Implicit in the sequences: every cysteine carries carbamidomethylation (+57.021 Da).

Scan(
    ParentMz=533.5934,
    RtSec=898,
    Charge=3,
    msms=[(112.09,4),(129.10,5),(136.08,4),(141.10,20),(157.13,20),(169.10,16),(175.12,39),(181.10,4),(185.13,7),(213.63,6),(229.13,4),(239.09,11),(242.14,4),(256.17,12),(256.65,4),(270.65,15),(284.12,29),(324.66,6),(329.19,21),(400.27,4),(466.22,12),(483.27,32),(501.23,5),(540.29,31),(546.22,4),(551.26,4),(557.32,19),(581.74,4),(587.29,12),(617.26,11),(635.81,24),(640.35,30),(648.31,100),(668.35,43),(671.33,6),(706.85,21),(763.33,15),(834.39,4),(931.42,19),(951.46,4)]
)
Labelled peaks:
- y1, 175.12
- y4, 551.26
- y5, 648.31
- y5^2, 324.66
- y6, 763.33
- y8, 931.42
- y8^2, 466.22
- b3, 329.19
- b4^2, 213.63
- b5, 483.27
- b5^2, 242.14
- b6, 540.29
- b6^2, 270.65
- b7, 668.35
- b10, 951.46
- a7, 640.35
- int(AP-CO), 141.10
- int(AP), 169.10
- int(PAD), 284.12
- immonium R-NH3, 112.09
Call: RTAPGGQPADPNFDR
Confidence in the match: 0.99
PTMs: none | Formula: C67H103N23O23 | Theoretical neutral mass: 1597.7597 Da | Matched intensity: 71% | Bonds covered: 9 of 14 | Protein: Methyltransferase (CCNA_02340, A0A0H3CA74) | Species: Caulobacter vibrioides | Precursor neutral mass: 1597.758 Da | Order not fixed by the main ion series: R1-A3, P8-A9, N12-D14

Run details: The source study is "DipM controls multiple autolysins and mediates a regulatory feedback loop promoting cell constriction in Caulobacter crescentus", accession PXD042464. This one is from Caulobacter vibrioides. Sample details: strain: NA1000 derivative; material: cells; extract: anti-FLAG co-immunoprecipitation after formaldehyde crosslinking. The peptides come from proteins digested with trypsin. Data were collected with HCD fragmentation on Q Exactive Plus.